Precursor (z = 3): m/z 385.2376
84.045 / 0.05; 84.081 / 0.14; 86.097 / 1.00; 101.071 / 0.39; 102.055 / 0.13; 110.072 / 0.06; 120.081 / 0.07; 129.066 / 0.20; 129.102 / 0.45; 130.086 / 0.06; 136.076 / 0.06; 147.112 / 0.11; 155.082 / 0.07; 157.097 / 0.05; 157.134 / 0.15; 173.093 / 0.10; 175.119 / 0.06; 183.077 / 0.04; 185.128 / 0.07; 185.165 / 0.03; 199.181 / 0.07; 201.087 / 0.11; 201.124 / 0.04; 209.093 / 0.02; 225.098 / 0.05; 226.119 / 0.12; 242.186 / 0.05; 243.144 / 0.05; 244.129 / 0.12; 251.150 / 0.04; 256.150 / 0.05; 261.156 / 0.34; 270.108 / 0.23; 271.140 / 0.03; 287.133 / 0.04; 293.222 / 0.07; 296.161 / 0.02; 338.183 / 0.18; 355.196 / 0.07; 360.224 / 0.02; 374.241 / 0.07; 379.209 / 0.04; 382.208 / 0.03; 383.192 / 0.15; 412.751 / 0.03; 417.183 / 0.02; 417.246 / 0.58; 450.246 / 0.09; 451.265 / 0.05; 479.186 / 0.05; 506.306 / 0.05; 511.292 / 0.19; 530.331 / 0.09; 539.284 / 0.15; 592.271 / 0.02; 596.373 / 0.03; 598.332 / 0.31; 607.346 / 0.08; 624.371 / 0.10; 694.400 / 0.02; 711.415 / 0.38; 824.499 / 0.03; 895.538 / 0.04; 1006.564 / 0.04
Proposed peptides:
* LKPGDLIGVNK, 99%
PTMs: none
Elemental formula: C52H92N14O15
Precursor error: +3.7 ppm
Intensity explained: 50%
Cleavages seen: 7 of 10
From protein: 26S proteasome regulatory subunit 6A (SMACR_07333, A0A8S8ZH55)
Protein positions: 166-176
Measured neutral mass: 1152.691 Da
Fragment annotation: 84.081: immonium K-NH3; 86.097: immonium L/I; 129.102: y_1-H2O; 130.086: y_1-NH3; 147.112: y_1; 242.186: b_2; 243.144: y_2-H2O; 244.129: y_2-NH3; 256.150: b_5++; 261.156: y_2; 270.108: internal PGD; 271.140: internal GVN; 360.224: y_3; 383.192: internal PGDL; 417.246: y_4; 511.292: b_5; 530.331: y_5; 596.373: a_6; 607.346: b_6-NH3; 624.371: b_6

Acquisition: Sample organism: Sordaria macrospora. Sample conditions: material: mycelium; medium: biomalt maize medium (BMM), liquid; time: 3 days growth; extract: anti-TagRFP-T pulldown, in-gel tryptic digest. Digestion protease: trypsin. Spectra were acquired on Q Exactive HF. Charge deconvolution was applied to those fragments whose charge was readable.